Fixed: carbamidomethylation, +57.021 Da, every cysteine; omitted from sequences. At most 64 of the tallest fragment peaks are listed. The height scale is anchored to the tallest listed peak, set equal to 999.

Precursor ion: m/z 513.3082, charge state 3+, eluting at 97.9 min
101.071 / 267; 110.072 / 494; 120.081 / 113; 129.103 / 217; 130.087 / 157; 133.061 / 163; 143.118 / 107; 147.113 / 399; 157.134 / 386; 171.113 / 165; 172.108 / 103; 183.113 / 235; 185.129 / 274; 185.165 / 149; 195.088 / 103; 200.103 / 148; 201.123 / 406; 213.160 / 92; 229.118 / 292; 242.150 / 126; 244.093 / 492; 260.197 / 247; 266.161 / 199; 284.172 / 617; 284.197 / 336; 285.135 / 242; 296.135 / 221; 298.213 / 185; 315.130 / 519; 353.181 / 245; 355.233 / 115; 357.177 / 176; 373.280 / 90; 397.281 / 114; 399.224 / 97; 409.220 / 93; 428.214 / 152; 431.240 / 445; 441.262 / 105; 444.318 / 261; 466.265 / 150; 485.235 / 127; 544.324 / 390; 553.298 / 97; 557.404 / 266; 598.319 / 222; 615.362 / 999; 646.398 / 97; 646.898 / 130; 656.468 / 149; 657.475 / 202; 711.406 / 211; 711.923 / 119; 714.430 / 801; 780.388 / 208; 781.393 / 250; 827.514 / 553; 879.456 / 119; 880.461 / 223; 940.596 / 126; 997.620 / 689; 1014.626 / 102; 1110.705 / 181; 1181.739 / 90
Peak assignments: 147.113 = y1, 284.172 = y2, 431.240 = y3, 544.324 = y4, 615.362 = y5, 714.430 = y6, 827.514 = y7, 940.596 = y8, 997.620 = y9, 1110.705 = y10, 1181.739 = y11, 229.118 = b2, 357.177 = b3, 428.214 = b4, 598.319 = b6, 711.406 = b7, 129.103 = y1-H2O, 130.087 = y1-NH3, 266.161 = y2-H2O, 201.123 = a2, 143.118 = IG-CO internal, 157.134 = AI-CO internal, 171.113 = IG internal, 172.108 = QA-CO internal, 185.129 = AI internal, 185.165 = LV-CO internal, 200.103 = QA internal, 213.160 = LV internal, 242.150 = AIG internal, 244.093 = DQ internal, 284.197 = IGL internal, 285.135 = FH internal, 315.130 = DQA internal, 355.233 = AIGL internal, 397.281 = IGLL internal, 101.071 = immonium Q, 110.072 = immonium H, 120.081 = immonium F
Candidates:
1. LDQAIGLLVAIFHK (99%)
Molecular formula: C73H120N18O18 | Calculated mass: 1536.9028 Da | Explained intensity: 73% | Cleavages seen: 12 of 13 | From protein: Protein S100-A6 (S100A6, P06703) | Protein positions: 5-18 | Order taken from the database: L1-D2

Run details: The sample was sourced from Homo sapiens. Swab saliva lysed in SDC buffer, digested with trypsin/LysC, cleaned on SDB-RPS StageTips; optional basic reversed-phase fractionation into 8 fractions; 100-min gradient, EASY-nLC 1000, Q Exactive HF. Recorded for this sample: material: saliva; clinical group: healthy; fraction: 4. Peptides were fragmented with HCD.